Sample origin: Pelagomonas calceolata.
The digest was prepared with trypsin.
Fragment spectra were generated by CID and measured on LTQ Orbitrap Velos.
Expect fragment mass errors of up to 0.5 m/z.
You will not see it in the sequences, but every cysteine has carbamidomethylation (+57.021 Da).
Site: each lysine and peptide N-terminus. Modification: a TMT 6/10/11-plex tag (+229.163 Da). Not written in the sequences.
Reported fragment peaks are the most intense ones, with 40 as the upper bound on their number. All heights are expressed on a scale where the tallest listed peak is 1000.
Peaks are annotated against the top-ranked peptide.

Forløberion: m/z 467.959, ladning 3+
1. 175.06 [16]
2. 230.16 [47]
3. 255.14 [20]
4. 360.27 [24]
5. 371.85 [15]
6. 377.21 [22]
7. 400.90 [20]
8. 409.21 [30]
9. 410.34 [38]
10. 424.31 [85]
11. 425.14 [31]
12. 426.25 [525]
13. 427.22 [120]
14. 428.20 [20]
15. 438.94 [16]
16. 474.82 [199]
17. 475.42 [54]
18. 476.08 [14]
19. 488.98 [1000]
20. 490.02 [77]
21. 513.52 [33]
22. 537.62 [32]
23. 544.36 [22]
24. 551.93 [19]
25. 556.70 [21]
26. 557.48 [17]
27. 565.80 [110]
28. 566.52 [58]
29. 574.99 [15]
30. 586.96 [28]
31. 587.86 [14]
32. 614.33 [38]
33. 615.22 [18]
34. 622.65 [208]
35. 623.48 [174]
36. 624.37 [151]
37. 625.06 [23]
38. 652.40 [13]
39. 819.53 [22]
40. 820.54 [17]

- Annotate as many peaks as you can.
  426.25 (y4) | 513.52 (y7(2+)) | 377.21 (b1) | 424.31 (b3(2+)) | 488.98 (b4(2+)) | 537.62 (b5(2+)) | 565.80 (b6(2+)) | 614.33 (b7(2+)) | 255.14 (y2-NH3) | 409.21 (y4-NH3) | 819.53 (a3) | 427.22 (y4 13C)

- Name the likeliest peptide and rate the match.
  FLKEPGPR
Est. probability: 99%
Could also be: none